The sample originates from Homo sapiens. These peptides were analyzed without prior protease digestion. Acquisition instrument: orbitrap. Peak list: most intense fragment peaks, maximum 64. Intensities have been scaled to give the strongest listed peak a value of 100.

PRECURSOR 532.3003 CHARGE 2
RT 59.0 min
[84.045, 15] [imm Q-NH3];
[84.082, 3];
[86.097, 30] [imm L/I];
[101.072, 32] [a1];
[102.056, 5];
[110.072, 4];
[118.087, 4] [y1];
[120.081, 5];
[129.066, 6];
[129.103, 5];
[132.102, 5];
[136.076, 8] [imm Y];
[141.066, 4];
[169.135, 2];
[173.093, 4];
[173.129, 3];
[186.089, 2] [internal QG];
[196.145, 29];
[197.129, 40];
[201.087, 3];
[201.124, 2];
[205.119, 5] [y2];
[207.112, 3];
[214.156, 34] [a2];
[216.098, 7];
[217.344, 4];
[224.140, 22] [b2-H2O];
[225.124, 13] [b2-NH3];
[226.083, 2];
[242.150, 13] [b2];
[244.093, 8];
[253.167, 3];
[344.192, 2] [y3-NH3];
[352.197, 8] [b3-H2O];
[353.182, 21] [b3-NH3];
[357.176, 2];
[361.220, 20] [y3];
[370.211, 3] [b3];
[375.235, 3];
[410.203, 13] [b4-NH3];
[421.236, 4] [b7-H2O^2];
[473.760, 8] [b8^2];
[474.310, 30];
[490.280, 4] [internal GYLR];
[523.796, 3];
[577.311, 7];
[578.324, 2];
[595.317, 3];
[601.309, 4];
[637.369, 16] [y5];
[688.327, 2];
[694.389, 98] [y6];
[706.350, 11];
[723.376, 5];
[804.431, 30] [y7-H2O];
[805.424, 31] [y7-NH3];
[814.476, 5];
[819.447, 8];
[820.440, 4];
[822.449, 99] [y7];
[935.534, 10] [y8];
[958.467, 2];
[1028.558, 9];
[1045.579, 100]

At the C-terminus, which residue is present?
Valine, symbol V.

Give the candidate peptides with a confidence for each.
QLQGYLRSV [almost certain]

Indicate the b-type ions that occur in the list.
b2, b3 and b8.